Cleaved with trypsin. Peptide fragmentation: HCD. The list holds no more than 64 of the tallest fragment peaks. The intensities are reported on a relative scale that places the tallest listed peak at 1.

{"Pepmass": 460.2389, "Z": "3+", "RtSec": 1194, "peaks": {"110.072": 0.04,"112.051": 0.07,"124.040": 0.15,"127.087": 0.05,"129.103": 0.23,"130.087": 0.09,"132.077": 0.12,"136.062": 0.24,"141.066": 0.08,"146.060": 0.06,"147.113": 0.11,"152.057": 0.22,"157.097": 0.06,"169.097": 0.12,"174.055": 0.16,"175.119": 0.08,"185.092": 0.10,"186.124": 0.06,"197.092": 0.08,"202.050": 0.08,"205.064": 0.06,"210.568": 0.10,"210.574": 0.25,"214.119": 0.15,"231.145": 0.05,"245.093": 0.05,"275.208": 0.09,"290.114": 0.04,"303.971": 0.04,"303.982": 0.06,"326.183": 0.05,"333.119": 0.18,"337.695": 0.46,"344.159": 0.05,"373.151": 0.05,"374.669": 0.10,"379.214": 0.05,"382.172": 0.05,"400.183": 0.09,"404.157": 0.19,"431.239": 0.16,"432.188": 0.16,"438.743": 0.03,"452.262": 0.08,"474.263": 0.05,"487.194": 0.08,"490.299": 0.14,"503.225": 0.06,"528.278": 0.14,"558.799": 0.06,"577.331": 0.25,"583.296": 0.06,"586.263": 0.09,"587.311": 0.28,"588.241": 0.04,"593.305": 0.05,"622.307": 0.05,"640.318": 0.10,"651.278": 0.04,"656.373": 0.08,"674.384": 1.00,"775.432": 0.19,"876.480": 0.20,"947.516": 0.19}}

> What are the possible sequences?
VNW[Dioxidation]ATTPSSQKK, 90%

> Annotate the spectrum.
147.11: y1+ +K; 275.21: y2+ +K; 490.30: y4+ +SQ; 577.33: y5+ +S; 674.38: y6+ +P; 337.70: y6++; 775.43: y7+ +T; 876.48: y8+ +T; 438.74: y8++; 947.52: y9+ +A; 474.26: y9++; 583.30: y10++ +W[Dioxidation]; 640.32: y11++ +N; 214.12: b2+ +VN; 432.19: b3+ +W[Dioxidation]; 503.23: b4+ +A; 129.10: y1-H2O+; 130.09: y1-NH3+; 656.37: y6-H2O+; 379.21: y7-H2O++; 197.09: b2-NH3+; 586.26: b5-H2O+; 186.12: a2+; 157.10: internal-PS-CO; 185.09: internal-PS; 290.11: internal-W[Dioxidation]A; 333.12: internal-NW[Dioxidation]; 400.18: internal-PSSQ; 404.16: internal-NW[Dioxidation]A; 528.28: internal-PSSQK

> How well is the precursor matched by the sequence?
Taking 460.2369 as the calculated m/z, the error equals +4.4 ppm.

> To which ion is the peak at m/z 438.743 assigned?
The peak at m/z 438.743 is assigned to y8++, which represents the last 8 residues (TTPSSQKK), charge 2+.